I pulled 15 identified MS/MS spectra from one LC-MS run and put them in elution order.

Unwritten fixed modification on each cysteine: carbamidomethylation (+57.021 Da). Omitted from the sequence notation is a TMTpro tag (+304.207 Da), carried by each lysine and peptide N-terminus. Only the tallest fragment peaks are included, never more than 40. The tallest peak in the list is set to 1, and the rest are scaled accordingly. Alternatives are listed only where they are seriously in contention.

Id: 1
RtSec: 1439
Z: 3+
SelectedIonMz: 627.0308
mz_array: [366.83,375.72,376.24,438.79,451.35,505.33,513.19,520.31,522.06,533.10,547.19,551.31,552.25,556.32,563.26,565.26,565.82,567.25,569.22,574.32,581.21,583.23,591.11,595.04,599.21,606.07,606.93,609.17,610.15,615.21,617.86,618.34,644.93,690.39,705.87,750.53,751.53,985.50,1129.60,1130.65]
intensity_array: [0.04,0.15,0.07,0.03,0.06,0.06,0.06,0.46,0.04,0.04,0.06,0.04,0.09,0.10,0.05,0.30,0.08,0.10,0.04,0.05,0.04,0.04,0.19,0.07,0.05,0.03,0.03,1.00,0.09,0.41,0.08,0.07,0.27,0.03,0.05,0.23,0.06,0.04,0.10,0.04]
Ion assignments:
y1 +K 451.35
y2 +T 552.25
y4 +PT 750.53
y4++ 375.72
y9++ 591.11
b2 +VT 505.33
b7 985.50
b9 +GS 1129.60
b9++ 565.26
y6-H2O++ 438.79
b9-H2O++ 556.32
b12-H2O++ 705.87
a1 376.24
a3 574.32
y4 iso1 751.53
b9 iso1 1130.65
Putative IDs: {"VTPPTGQGSPTTK": "near certain"}
Calculated monoisotopic mass: 1878.0708 Da
Bonds covered: 6 of 12
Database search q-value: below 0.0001
Organism: Streptomyces formicae
Residues the ladder does not order: V1-T2, T5-Q7, G8-S9, P10-T11

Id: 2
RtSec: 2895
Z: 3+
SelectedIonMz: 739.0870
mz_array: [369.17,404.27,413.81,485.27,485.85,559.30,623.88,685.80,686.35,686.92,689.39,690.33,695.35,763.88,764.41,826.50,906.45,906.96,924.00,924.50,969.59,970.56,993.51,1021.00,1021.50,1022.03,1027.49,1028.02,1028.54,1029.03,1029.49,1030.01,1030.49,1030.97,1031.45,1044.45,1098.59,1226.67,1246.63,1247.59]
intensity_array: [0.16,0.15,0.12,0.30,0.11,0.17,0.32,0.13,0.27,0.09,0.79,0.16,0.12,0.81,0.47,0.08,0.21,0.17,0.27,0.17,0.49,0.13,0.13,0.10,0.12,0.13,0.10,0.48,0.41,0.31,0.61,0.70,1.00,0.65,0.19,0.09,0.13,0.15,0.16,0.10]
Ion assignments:
y3 +PPR 369.17
y6 +PAK 969.59
y7 +E 1098.59
y8 +Q 1226.67
y9++ +Y 695.35
y10++ +H 763.88
y13++ +VAD 906.45
b1 +V 404.27
b4 +VAD 689.39
b5 +H 826.50
b5++ 413.81
b7++ +YQ 559.30
b8 +E 1246.63
b8++ 623.88
b11++ +PAK 924.00
b13++ +PP 1021.50
y9-H2O++ 686.35
b2-H2O or y6++ 485.27
b4 iso1 690.33
y6 iso1 970.56
b8 iso1 1247.59
Putative IDs: {"VVADHYQEPAKPPR": "near certain"}
Calculated monoisotopic mass: 2214.2406 Da
Bonds covered: 8 of 13
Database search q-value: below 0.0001
Organism: Streptomyces formicae
Residues the ladder does not order: V2-D4, P9-K11

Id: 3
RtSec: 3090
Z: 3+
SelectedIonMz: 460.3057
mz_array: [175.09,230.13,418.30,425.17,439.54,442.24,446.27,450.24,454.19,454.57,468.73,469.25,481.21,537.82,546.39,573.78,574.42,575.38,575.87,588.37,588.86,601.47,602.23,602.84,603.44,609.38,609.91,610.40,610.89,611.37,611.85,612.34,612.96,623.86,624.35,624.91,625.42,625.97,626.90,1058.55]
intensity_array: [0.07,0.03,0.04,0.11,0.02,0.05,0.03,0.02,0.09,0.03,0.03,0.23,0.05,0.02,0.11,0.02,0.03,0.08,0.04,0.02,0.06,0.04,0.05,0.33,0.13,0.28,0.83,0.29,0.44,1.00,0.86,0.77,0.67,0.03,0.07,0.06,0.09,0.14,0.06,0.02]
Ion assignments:
y1 +R 175.09
y4 +PGL 442.24
y6++ +SK 481.21
b1 +I 418.30
b3++ +SK 469.25
b5++ +PG 546.39
b6++ +L 602.84
y4-NH3 425.17
prec-H2O+++ 454.57
Putative IDs: {"ISKPGLR": "very likely"}
Calculated monoisotopic mass: 1377.8953 Da
Bonds covered: 4 of 6
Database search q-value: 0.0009
Organism: Streptomyces formicae
Residues the ladder does not order: S2-K3, P4-G5

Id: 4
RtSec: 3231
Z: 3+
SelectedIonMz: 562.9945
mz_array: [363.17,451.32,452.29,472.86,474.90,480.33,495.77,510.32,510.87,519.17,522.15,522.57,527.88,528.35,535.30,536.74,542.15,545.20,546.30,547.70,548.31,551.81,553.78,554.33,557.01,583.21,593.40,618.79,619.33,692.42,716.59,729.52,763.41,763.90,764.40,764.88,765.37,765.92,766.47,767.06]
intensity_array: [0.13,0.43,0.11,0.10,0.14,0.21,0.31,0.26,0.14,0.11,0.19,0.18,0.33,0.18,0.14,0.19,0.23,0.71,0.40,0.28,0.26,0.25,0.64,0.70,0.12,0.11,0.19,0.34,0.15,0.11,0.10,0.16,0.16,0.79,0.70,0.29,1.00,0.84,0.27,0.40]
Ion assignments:
y1 +K 451.32
y3 +AA 593.40
b6++ 547.70
b8++ +AA 618.79
y1 iso1 452.29
Putative IDs: {"EREFVEAAK": "very likely"}
Calculated monoisotopic mass: 1685.9598 Da
Bonds covered: 2 of 8
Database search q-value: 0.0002
Organism: Streptomyces formicae
Residues the ladder does not order: E1-E6

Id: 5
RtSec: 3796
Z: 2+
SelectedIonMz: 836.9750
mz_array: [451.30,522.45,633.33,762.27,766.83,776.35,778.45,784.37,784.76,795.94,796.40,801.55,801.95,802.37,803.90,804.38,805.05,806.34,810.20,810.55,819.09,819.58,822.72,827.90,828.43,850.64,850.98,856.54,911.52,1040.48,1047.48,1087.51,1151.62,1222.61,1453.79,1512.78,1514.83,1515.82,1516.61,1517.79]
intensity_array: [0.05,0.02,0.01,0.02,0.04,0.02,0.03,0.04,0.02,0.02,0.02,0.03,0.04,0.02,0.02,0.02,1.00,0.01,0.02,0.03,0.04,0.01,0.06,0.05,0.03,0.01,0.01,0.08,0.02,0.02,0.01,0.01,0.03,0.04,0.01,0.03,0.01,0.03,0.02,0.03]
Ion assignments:
y1 +K 451.30
y2 +A 522.45
b7 1151.62
b8 +A 1222.61
prec-H2O++ 827.90
Putative IDs: {"SQLEEM[+15.9949]LAK": "very likely"}
Calculated monoisotopic mass: 1671.9363 Da
Bonds covered: 2 of 8
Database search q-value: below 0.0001
Organism: Streptomyces formicae
Residues the ladder does not order: S1-L7

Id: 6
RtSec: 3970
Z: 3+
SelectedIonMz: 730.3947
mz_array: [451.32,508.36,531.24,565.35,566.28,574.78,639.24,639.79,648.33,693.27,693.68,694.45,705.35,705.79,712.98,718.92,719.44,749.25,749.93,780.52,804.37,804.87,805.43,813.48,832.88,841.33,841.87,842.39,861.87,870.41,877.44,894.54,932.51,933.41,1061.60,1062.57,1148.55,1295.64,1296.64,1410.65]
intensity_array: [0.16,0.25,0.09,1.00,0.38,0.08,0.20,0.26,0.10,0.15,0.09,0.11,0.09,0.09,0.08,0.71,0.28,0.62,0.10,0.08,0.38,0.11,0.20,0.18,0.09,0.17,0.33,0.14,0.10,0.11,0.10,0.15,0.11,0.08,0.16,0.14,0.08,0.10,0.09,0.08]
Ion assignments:
y1 +K 451.32
y2 +G 508.36
y3 +G 565.35
y5 +SQ 780.52
y6 +N 894.54
y10++ 693.68
b6 932.51
b7 +E 1061.60
b7++ 531.24
b8 +S 1148.55
b8++ 574.78
b9 +F 1295.64
b10++ +N 705.79
b11++ +S 749.25
b13++ +QG 841.87
b14++ +G 870.41
y6-NH3 877.44
b3 or b9++ 648.33
b5 or b12-H2O++ 804.37
y3 iso1 566.28
b6 iso1 933.41
b9 iso1 1296.64
Putative IDs: {"TLEGVQESFNSQGGK": "near certain"}
Calculated monoisotopic mass: 2188.1621 Da
Bonds covered: 10 of 14
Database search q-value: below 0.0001
Organism: Streptomyces formicae
Residues the ladder does not order: T1-V5

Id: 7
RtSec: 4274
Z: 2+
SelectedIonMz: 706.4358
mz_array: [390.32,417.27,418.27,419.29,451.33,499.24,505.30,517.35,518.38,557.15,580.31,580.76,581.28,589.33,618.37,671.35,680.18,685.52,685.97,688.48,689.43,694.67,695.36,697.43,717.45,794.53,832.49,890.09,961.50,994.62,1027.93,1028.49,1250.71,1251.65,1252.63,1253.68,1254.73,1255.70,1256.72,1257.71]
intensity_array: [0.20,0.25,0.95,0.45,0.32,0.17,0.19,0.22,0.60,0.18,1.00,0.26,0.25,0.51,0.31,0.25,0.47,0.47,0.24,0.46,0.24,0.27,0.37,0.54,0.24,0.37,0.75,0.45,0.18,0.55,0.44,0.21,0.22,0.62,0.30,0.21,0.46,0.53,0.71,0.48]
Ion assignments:
y1 +K 451.33
y2 +E 580.31
y3 +D 695.36
y4 +V 794.53
y6 +SL 994.62
b1 +L 418.27
b2 +S 505.30
b3 +L 618.37
b4 +V 717.45
b5 +D 832.49
b6 +E 961.50
a1 390.32
prec-H2O++ 697.43
Putative IDs: {"LSLVDEK": "near certain"}
Calculated monoisotopic mass: 1410.8579 Da
Bonds covered: 6 of 6
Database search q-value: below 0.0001
Organism: Streptomyces formicae
Residues the ladder does not order: none

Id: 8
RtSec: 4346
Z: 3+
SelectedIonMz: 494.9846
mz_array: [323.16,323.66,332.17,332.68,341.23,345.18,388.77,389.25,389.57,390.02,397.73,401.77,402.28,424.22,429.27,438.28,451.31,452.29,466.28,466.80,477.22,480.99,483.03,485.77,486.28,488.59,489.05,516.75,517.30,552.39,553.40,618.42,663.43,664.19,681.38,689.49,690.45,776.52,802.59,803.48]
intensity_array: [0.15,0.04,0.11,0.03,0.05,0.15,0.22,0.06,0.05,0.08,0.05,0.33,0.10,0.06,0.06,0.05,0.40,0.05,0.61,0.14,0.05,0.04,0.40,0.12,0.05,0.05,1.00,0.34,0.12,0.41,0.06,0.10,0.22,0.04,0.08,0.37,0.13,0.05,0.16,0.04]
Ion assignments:
y1 +K 451.31
y2 +T 552.39
y3 +E 681.38
y3++ 341.23
y4++ +L 397.73
b3 +TVL 618.42
b4 +A 689.49
b4++ 345.18
b5 +L 802.59
b5++ 401.77
b6++ +E 466.28
b7++ +T 516.75
y3-H2O 663.43
y4-H2O 776.52
y4-H2O++ 388.77
prec-H2O+++ 489.05
y1 iso1 452.29
y2 iso1 553.40
b4 iso1 690.45
b5 iso1 803.48
Putative IDs: {"TVLALETK": "near certain"}
Calculated monoisotopic mass: 1481.9314 Da
Bonds covered: 5 of 7
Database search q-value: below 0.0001
Organism: Streptomyces formicae
Residues the ladder does not order: T1-L3

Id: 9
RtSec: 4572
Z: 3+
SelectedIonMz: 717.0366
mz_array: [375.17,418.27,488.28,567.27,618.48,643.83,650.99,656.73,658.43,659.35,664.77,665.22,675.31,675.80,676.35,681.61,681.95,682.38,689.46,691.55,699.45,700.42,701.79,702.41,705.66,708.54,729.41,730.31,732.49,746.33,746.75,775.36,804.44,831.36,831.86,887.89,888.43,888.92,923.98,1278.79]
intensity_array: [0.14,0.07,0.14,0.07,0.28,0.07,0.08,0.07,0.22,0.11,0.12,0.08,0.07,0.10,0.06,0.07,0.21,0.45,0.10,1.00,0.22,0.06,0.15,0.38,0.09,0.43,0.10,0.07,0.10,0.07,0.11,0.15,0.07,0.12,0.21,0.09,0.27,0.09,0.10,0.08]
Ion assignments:
y3 +AER 375.17
y4 +L 488.28
y6 +GL 658.43
y7 +A 729.41
y14++ 708.54
b5 804.44
b8++ +LDT 567.27
b10++ +DT 675.80
b12++ +AA 746.75
b13++ +G 775.36
b14++ +L 831.86
b15++ +L 888.43
b11-H2O++ 701.79
a3 618.48
y6 iso1 659.35
Putative IDs: {"DPESALDTDTAAGLLAER": "very likely"}
Calculated monoisotopic mass: 2148.0871 Da
Bonds covered: 9 of 17
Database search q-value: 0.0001
Organism: Streptomyces formicae
Residues the ladder does not order: D1-S4, L6-T8, D9-T10, A16-R18

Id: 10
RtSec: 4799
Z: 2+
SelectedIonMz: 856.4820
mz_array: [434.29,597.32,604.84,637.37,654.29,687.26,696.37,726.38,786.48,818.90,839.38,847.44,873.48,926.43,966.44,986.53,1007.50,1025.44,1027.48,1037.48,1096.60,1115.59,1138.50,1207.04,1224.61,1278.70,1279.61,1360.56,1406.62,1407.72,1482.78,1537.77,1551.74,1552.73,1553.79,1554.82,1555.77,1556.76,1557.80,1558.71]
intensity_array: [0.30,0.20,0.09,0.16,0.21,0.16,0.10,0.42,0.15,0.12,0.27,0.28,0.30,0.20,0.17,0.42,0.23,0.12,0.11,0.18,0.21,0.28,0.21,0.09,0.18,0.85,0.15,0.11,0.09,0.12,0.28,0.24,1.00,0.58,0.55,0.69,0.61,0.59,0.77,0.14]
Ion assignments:
y6 687.26
y7 +V 786.48
y8 +S 873.48
y9 +L 986.53
y10 +E 1115.59
y11 +Y 1278.70
b1 +E 434.29
b2 +Y 597.32
b3 +E 726.38
b4 +L 839.38
b5 +S 926.43
b6 +V 1025.44
b7 +A 1096.60
b8 +Q 1224.61
b11 +TVL 1537.77
b6-H2O 1007.50
b10-H2O 1406.62
b10-NH3 1407.72
prec-H2O++ 847.44
y11 iso1 1279.61
Putative IDs: {"EYELSVAQTVLR": "near certain"}
Calculated monoisotopic mass: 1710.9477 Da
Bonds covered: 9 of 11
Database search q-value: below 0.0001
Organism: Streptomyces formicae
Residues the ladder does not order: T9-L11

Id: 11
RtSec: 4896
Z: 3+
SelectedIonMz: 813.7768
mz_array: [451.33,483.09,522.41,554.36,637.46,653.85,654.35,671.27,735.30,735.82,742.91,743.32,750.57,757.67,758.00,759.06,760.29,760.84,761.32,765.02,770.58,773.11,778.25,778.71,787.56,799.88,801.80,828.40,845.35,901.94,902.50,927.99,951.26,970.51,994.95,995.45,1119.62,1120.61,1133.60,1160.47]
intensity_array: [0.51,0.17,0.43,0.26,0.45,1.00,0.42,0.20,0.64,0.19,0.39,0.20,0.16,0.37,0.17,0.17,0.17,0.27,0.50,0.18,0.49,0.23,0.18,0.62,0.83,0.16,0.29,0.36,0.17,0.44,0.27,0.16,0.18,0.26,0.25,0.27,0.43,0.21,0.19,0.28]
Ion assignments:
y1 +K 451.33
y2 +A 522.41
y3 +D 637.46
y4 +I 750.57
y6 +YG 970.51
y7 +Y 1133.60
b9++ 554.36
b11++ +QA 653.85
b12++ +Y 735.30
b14++ +YG 845.35
b15++ +I 901.94
b17++ or y16-H2O++ 994.95
Putative IDs: {"GAYGIQAAAQAYYGIDAK": "very likely"}
Calculated monoisotopic mass: 2438.3091 Da
Bonds covered: 7 of 17
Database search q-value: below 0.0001
Organism: Streptomyces formicae
Residues the ladder does not order: G1-A9, Q10-A11, Y13-G14

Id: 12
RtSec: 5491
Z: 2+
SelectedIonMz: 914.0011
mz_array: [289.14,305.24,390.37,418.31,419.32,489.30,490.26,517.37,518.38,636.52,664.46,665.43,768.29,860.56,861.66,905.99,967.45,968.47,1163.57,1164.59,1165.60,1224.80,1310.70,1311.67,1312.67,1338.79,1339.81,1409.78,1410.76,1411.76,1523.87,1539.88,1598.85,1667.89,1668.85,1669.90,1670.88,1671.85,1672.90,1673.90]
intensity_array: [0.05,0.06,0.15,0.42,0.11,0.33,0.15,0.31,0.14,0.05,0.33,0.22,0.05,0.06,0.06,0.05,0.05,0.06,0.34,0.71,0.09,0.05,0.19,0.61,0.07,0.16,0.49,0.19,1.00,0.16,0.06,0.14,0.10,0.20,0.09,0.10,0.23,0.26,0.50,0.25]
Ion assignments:
y2 +NR 289.14
y4 +AE 489.30
y8 967.45
y10 +PV 1163.57
y11 +F 1310.70
b2 +IV 517.37
b3 +F 664.46
b5 +PV 860.56
b9 1338.79
a1 390.37
a3 636.52
b1 or y3 418.31
b10 or y12 1409.78
y4 iso1 490.26
b2 iso1 518.38
Putative IDs: {"IVFPVSIYDAENR": "near certain"}
Calculated monoisotopic mass: 1825.9899 Da
Bonds covered: 5 of 12
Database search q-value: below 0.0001
Residues the ladder does not order: I1-V2, P4-V5, S6-D9, A10-E11, N12-R13

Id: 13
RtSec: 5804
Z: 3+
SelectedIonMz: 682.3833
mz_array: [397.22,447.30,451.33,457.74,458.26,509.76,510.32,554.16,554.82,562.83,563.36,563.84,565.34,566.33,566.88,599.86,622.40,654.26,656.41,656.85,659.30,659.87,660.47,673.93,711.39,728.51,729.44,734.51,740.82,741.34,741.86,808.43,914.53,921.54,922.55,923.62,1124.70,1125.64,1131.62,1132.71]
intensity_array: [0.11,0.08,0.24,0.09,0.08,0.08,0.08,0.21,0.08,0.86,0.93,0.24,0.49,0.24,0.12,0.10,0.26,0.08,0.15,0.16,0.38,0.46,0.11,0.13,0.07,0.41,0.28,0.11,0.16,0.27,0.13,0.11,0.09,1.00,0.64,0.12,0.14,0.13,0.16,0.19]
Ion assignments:
y1 +K 451.33
y2 +N 565.34
y3 +Y 728.51
y4 +W 914.53
y4++ 457.74
y6 +PL 1124.70
y6++ 562.83
b3 +DSF 654.26
b5 +PG 808.43
b6 +I 921.54
b7++ +P 509.76
b8 +L 1131.62
b9++ +W 659.30
b10++ +Y 741.34
y3-NH3 711.39
b6 iso1 922.55
Putative IDs: {"DSFPGIPLWYNK": "near certain"}
Calculated monoisotopic mass: 2044.1279 Da
Bonds covered: 8 of 11
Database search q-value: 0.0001
Organism: Streptomyces formicae
Residues the ladder does not order: D1-F3, P4-G5

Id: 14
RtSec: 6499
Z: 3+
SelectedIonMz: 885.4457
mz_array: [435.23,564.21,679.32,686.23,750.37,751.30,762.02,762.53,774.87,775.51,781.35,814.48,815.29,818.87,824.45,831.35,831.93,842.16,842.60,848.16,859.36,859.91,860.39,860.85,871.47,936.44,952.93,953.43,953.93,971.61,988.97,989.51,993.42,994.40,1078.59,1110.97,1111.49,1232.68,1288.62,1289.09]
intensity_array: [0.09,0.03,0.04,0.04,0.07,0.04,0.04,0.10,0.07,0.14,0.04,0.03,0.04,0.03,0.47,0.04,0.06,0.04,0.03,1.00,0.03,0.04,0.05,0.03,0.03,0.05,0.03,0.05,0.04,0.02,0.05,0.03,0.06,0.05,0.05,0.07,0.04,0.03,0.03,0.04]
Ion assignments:
y3 +PYR 435.23
y4 +E 564.21
y5 +D 679.32
y6 +A 750.37
y7 +W 936.44
y8 +G 993.42
b9 1232.68
b12++ +ANM 774.87
b14++ +LG 859.91
y6 iso1 751.30
Putative IDs: {"NASESLNLVANMLGWADEPYR": "very likely"}
Calculated monoisotopic mass: 2653.3131 Da
Bonds covered: 8 of 20
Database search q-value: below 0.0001
Residues the ladder does not order: N1-V9, A10-M12, P19-R21

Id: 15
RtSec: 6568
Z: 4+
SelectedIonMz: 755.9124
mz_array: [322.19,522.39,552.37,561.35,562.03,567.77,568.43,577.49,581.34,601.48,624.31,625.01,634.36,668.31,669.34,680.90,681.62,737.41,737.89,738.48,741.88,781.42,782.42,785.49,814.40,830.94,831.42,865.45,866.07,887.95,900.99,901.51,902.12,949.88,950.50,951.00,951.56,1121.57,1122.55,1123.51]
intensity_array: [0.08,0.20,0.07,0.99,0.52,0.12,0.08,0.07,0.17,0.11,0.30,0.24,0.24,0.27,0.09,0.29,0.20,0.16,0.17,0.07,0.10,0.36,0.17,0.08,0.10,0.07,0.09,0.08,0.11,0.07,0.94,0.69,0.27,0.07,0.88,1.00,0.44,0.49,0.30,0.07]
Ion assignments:
y2 +FR 322.19
y4 +CV 581.34
y5 +S 668.31
y6 +L 781.42
y10 1121.57
y10++ 561.35
y15++ 831.42
y16++ +L 887.95
b8++ 567.77
b9++ +I 624.31
b10++ +L 680.90
b11++ +L 737.41
b13++ +QQ 865.45
b14++ +A 900.99
b15++ +V 951.00
b5-H2O 814.40
y5 iso1 669.34
y6 iso1 782.42
y10 iso1 1122.55
Putative IDs: {"IAVDEACAILLQQAVPGSVLSCVFR": "very likely"}
Calculated monoisotopic mass: 3019.6159 Da
Bonds covered: 11 of 24
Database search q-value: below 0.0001
Residues the ladder does not order: I1-A8, P16-V19, C22-V23, F24-R25

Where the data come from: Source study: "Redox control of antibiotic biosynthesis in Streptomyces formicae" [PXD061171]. The sample was obtained from Streptomyces formicae. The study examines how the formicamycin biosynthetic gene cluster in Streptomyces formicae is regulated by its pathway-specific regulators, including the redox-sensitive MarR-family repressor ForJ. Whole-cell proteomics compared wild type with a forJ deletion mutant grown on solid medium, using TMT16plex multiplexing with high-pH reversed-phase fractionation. Sample details: material: whole-cell biomass; medium: SFM agar; time: 5 days growth. Digest: trypsin. Mass spectrometer Orbitrap Eclipse, fragmentation CID. Fragments were measured at unit resolution, so match them within 0.5 m/z.